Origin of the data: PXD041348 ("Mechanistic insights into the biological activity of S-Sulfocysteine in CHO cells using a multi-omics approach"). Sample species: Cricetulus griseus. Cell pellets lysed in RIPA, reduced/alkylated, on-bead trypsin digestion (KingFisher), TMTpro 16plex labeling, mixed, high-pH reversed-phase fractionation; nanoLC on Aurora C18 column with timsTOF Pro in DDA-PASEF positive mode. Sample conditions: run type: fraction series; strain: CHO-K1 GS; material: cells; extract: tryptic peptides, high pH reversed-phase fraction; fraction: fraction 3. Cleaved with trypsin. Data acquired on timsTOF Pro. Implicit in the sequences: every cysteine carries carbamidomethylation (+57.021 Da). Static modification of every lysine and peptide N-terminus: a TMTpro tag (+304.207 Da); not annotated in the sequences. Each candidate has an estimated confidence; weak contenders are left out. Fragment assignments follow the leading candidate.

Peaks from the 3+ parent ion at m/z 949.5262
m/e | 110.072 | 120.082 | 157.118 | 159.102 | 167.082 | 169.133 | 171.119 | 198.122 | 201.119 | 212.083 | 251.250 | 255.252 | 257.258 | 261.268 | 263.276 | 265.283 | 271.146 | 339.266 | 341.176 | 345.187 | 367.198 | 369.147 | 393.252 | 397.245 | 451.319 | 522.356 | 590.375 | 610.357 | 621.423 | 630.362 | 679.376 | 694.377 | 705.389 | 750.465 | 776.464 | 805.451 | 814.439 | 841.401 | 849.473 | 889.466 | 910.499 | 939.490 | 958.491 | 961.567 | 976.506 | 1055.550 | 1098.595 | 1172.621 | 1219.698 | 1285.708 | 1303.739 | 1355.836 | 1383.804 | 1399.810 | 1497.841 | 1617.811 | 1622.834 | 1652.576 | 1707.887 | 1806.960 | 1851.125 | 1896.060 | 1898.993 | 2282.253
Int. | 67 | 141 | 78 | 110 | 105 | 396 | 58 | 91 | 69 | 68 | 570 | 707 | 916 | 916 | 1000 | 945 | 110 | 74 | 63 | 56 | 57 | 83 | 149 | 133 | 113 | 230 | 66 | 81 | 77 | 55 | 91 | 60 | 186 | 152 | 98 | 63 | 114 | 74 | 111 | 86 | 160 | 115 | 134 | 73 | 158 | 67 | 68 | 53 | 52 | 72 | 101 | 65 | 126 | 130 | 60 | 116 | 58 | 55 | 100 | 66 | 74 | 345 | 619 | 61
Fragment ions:
y1 451.32
y2 522.36
y3 621.42
y4 750.47
y5 910.50
y8 1219.70
y8(2+) 610.36
b3 705.39
b5 889.47
b6 976.51
b8 1172.62
b9 1285.71
b6-H2O 958.49
b7-H2O 1055.55
b13-NH3 1707.89
b14-NH3 1806.96
Assignment: WVDPSSPVLLNDPVLCEVAK - 0.99
Calculated monoisotopic mass: 2845.5545 Da
Explained intensity: 15%
Bond coverage: 11 of 19